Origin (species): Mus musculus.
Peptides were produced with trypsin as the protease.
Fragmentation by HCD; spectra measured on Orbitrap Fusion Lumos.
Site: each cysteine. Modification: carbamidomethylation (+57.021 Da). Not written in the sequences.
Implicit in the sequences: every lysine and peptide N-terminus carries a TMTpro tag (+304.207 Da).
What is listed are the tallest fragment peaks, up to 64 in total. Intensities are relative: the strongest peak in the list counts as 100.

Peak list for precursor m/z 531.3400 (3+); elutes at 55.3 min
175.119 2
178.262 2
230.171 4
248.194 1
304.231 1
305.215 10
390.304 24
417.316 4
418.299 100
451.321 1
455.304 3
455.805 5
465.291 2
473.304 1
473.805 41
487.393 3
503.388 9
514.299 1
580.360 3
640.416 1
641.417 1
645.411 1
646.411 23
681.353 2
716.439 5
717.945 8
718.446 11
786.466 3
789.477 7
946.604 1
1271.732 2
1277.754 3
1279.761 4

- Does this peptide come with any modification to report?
  No.

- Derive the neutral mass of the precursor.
  1590.998 Da = 3 × (m/z − 1.00728).

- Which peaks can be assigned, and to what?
  451.321  y1
580.360  y2
946.604  y5
473.805  y5(2+)
418.299  b1
646.411  b3
465.291  y5-17(2+)
390.304  a1
503.388  a2
305.215  whole tag

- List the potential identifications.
  LLDPIREK
How sure: 95%